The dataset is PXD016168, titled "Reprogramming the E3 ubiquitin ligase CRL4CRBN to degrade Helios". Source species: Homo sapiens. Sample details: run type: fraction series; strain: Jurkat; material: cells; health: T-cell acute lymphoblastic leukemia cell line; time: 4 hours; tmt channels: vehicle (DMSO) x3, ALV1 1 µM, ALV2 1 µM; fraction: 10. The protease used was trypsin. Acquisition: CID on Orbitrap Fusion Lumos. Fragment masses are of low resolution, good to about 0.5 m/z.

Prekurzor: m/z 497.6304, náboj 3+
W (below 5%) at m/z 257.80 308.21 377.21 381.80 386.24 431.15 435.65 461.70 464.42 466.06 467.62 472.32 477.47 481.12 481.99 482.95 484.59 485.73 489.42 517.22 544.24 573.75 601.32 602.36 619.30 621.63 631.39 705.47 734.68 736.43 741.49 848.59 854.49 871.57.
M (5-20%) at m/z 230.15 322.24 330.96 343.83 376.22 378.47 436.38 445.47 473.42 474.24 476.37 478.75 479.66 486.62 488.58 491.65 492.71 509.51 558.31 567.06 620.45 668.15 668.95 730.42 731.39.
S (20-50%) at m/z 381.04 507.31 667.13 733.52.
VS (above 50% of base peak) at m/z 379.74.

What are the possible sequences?
(tmt)-RQEDLIMK(tmt), probability 99%

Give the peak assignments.
376.22 y1, 377.21 y1 isotope, 379.74 b4++, 386.24 b1, 436.38 b5++, 491.65 p-H2O+++, 507.31 y2, 558.31 b7++, 602.36 y3-H2O, 620.45 y3, 621.63 y3 isotope, 733.52 y4, 734.68 y4 isotope, 848.59 y5, 871.57 b5

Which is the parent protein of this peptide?
Transcription initiation factor TFIID subunit 7 (TAF7, Q15545), residues 301 to 308.